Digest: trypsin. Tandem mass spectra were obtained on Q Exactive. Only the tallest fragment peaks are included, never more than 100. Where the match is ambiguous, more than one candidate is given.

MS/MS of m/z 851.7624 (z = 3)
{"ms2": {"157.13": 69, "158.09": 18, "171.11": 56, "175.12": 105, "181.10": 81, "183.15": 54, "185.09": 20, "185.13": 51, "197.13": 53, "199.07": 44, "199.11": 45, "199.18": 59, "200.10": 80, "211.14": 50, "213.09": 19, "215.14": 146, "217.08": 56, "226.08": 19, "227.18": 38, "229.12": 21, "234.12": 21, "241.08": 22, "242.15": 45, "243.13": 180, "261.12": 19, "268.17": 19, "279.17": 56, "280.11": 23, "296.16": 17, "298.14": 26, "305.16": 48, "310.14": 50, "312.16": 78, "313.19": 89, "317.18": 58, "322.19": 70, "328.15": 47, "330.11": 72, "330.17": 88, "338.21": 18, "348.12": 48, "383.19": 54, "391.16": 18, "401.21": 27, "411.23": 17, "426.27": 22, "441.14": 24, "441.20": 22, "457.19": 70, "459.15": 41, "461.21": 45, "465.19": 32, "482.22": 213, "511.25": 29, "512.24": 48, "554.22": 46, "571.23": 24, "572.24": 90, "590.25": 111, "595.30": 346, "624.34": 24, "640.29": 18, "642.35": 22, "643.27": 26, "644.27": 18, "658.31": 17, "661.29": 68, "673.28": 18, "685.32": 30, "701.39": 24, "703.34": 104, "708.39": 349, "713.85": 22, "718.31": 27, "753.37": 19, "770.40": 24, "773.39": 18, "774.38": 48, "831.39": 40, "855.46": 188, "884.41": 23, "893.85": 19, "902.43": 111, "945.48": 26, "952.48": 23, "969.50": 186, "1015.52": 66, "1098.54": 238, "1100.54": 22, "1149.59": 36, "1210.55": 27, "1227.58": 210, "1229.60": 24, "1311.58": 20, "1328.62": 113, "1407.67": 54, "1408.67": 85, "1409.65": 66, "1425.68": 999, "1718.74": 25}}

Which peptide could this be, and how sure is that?
1. IEMSELAQILPTEENFLLC(cam)FR: highly likely, 85%
2. IEM(ox)AELAQILPTEENFLLC(cam)FR: less likely, 10%

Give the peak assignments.
int LA-CO 157.13, y1-NH3 158.09, int PT-CO 171.11, y1 175.12, int PT-H2O 181.10, int LP-CO 183.15, int LA 185.13, int SE-H2O 199.07, int PT 199.11, int IL-CO 199.18, int AQ 200.10, int LP 211.14, a2 215.14, int SE 217.08, int IL 227.18, int QI 242.15, b2 243.13, y2-NH3 305.16, int PTE-H2O 310.14, int SEL-H2O 312.16, int LAQ 313.19, y2 322.19, int PTE 328.15, int EMS-H2O 330.11, int SEL 330.17, int EMS 348.12, int ENF 391.16, int SELA 401.21, int LAQI 426.27, int PTEE 457.19, b4 461.21, y3-NH3 465.19, y3 482.22, int PTEEN 571.23, b5-H2O 572.24, b5 590.25, y4 595.30, b6-H2O 685.32, b6 703.34, y5 708.39, int PTEENF 718.31, b7 774.38, y6 855.46, b8-H2O 884.41, b8 902.43, y7-NH3 952.48, y7 969.50, b9 1015.52, y8 1098.54, y9-NH3 1210.55, y9 1227.58, y10 1328.62, y11-H2O 1407.67, y11-NH3 1408.67, y11 1425.68

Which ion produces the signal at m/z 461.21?
The peak at m/z 461.21 is the ion b4, which here means the first 4 residues (IEMS), charge 1+.

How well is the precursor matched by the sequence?
Taking 851.7624 as the calculated m/z, the error equals 0.0 ppm.

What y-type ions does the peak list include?
y1, y2, y3, y4, y5, y6, y7, y8, y9, y10 and y11.